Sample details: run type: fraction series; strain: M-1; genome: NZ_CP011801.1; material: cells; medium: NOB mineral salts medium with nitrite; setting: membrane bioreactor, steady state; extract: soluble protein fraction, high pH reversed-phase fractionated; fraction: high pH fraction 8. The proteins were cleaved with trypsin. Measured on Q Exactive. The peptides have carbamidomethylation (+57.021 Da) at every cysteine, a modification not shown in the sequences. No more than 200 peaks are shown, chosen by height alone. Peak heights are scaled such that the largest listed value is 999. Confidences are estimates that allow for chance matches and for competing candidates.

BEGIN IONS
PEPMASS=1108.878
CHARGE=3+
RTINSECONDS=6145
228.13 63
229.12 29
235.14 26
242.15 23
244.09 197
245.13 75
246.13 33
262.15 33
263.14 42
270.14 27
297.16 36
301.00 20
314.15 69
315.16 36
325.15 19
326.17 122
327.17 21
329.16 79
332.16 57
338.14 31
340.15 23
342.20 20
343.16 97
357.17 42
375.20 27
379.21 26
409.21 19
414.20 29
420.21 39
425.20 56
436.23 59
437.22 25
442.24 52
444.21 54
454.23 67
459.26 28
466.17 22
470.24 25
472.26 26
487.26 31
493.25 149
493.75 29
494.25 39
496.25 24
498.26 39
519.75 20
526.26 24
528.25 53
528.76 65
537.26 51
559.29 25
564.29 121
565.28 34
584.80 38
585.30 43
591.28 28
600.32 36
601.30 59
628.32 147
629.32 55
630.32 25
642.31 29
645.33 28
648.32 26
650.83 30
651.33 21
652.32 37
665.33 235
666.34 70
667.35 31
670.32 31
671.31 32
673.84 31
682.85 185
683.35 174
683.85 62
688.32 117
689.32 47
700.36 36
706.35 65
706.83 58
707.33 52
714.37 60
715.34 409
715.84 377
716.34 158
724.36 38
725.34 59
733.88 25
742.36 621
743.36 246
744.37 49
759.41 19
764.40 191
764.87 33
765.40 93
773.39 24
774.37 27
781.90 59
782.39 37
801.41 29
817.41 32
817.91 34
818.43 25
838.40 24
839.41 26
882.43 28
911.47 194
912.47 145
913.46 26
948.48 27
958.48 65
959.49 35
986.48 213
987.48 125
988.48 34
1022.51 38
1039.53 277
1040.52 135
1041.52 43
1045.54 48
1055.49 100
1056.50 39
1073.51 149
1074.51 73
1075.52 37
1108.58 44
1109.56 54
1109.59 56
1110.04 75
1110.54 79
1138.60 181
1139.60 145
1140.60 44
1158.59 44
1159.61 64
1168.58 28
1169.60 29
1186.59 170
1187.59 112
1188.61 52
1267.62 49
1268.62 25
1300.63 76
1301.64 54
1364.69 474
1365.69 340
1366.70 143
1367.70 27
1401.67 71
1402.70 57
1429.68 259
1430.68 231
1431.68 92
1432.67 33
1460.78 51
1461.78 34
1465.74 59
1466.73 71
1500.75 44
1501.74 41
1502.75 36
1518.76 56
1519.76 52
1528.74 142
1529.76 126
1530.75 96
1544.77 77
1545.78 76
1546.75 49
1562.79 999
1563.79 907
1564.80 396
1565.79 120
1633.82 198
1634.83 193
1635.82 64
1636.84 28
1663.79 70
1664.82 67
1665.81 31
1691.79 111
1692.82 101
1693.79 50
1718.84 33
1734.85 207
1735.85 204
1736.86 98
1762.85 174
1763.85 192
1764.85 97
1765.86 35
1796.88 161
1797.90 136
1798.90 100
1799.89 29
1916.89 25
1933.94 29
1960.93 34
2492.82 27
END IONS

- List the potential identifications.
  RGDIWNPFSLNEVYAPTPEVQFVTAGGGFR - very strong, 99%

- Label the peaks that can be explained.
  int(LN) (228.13), int(DI) (229.12), int(VY-CO) (235.14), int(NE) (244.09), int(PF) (245.13), int(VY) (263.14), int(APT) (270.14), int(SLN-H2O) (297.16), int(PFS-H2O) (314.15), int(SLN) (315.16), int(PEV) (326.17), int(PEV) M+1 (327.17), b_3+ (329.16), int(PFS) (332.16), int(NEV) (343.16), int(LNE) (357.17), int(VQF) (375.20), y_3+ (379.21), b_7++ (420.21), int(PTPE) (425.20), y_4+ (436.23), b_4+ (442.24), int(SLNE) (444.21), int(PEVQ) (454.23), y_5+ (493.25), y_5+ M+1 (494.25), b_9-H2O++ (528.25), b_9-H2O++ M+1 (528.76), b_9++ (537.26), int(PFSLN) (559.29), y_6+ (564.29), b_10-H2O++ (584.80), b_10-H2O++ M+1 (585.30), a_5+ (600.32), int(PEVQF) (601.30), b_5+ (628.32), b_5+ M+1 (629.32), b_5+ M+2 (630.32), b_11-NH3++ (642.31), b_11++ (650.83), b_11++ M+1 (651.33), int(PTPEVQ) (652.32), y_7+ (665.33), y_7+ M+1 (666.34), y_13-H2O++ (673.84), y_13++ (682.85), y_13++ M+1 (683.35), y_13++ M+2 (683.85), int(PFSLNE) (688.32), int(PFSLNE) M+1 (689.32), int(PEVQFV) (700.36), b_12-H2O++ (706.35), b_12-NH3++ (706.83), b_12-NH3++ M+1 (707.33), a_6+ (714.37), b_12++ (715.34), b_12++ M+1 (715.84), b_12++ M+2 (716.34), y_14-H2O++ (724.36), b_6-NH3+ (725.34), b_6+ (742.36), b_6+ M+1 (743.36), b_6+ M+2 (744.37), y_8+ (764.40), b_13++ (764.87), y_15-NH3++ (773.39), y_15++ (781.90), y_15++ M+1 (782.39), y_16++ (817.41), y_16++ M+1 (817.91), b_7+ (839.41), y_9+ (911.47), y_9+ M+1 (912.47), y_18++ (948.48), a_8+ (958.48), a_8+ M+1 (959.49), b_8+ (986.48), b_8+ M+1 (987.48), b_8+ M+2 (988.48), y_10-NH3+ (1022.51), y_10+ (1039.53), y_10+ M+1 (1040.52), y_10+ M+2 (1041.52), b_9-H2O+ (1055.49), b_9+ (1073.51), b_9+ M+1 (1074.51), b_9+ M+2 (1075.52), y_11+ (1138.60), y_11+ M+1 (1139.60), y_11+ M+2 (1140.60), a_10+ (1158.59), b_10-H2O+ (1168.58), b_10+ (1186.59), b_10+ M+1 (1187.59), b_10+ M+2 (1188.61), y_12+ (1267.62), y_12+ M+1 (1268.62), b_11+ (1300.63), b_11+ M+1 (1301.64), y_13+ (1364.69), y_13+ M+1 (1365.69), y_13+ M+2 (1366.70), y_13+ M+3 (1367.70), b_12+ (1429.68), b_12+ M+1 (1430.68), b_12+ M+2 (1431.68), b_12+ M+3 (1432.67), y_14+ (1465.74), a_13+ (1500.75), b_13+ (1528.74), b_13+ M+1 (1529.76), b_13+ M+2 (1530.75), y_15-H2O+ (1544.77), y_15-H2O+ M+1 (1545.78), y_15+ (1562.79), y_15+ M+1 (1563.79), y_15+ M+2 (1564.80), y_15+ M+3 (1565.79), y_16+ (1633.82), y_16+ M+1 (1634.83), b_14+ (1691.79), a_15+ (1734.85), a_15+ M+1 (1735.85), a_15+ M+2 (1736.86), b_15+ (1762.85), b_15+ M+1 (1763.85), b_15+ M+2 (1764.85), b_15+ M+3 (1765.86), y_17+ (1796.88), y_17+ M+1 (1797.90), y_17+ M+2 (1798.90), y_17+ M+3 (1799.89), b_17+ (1960.93)

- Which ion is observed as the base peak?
  The annotation at m/z 1562.79 is y_15+, which stands for the last 15 residues (PTPEVQFVTAGGGFR), charge 1+.

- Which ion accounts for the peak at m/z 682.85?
  Peak m/z 682.85 -> y_13++: the last 13 residues (PEVQFVTAGGGFR), charge 2+.

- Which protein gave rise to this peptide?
  LPS-assembly protein LptD (NITMOv2_1443, A0A0K2GA99), residues 679 to 708.

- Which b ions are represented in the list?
  b3, b4, b5, b6, b7, b8, b9, b10, b11, b12, b13, b14, b15 and b17.